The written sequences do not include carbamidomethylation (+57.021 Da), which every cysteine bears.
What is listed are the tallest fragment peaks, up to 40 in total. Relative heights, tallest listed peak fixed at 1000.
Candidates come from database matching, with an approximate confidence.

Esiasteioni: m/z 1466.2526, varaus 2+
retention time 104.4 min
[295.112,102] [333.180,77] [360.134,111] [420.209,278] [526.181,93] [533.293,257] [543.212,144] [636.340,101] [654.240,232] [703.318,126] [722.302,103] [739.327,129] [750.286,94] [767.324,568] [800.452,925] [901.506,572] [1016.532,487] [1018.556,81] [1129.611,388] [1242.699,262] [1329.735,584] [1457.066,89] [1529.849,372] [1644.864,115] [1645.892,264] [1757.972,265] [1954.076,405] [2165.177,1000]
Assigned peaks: 295.112 b(2) | 333.180 y(3) | 360.134 CAQ internal | 420.209 y(4) | 526.181 b(4) | 533.293 y(5) | 636.340 PNPVLD internal | 654.240 b(5) | 739.327 a(6) | 750.286 b(6)-NH3 | 767.324 b(6) | 800.452 y(8) | 901.506 y(9) | 1016.532 y(10) | 1129.611 y(11) | 1242.699 y(12) | 1329.735 y(13) | 1529.849 y(15) | 1644.864 y(16) | 1757.972 y(17) | 1954.076 y(19) | 2165.177 y(21)
Call: FM[Oxidation]CAQLPNPVLDSISIIDTPGILSGEK [confident]
Modifications: oxidation on M2 | Elemental formula: C129H211N31O42S2 | Monoisotopic mass: 2930.4769 Da | Explained intensity: 90% | Cleavages seen: 17 of 26 | Neutral mass: 2930.491 Da | Order not fixed by the main ion series: F1-M2, C3-A4, P7-N8, P9-V10, S13-I14, P20-I22, G25-K27

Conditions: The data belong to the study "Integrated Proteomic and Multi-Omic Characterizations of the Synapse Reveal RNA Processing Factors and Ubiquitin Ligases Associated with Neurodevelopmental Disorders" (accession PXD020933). The study covers Homo sapiens and Mus musculus. Sample details: strain: hiPSC-derived induced neurons; material: induced neurons; time: 3 weeks; extract: postsynaptic density fraction. The enzyme used for digestion was trypsin. Instrument: Q Exactive (fragmentation by HCD).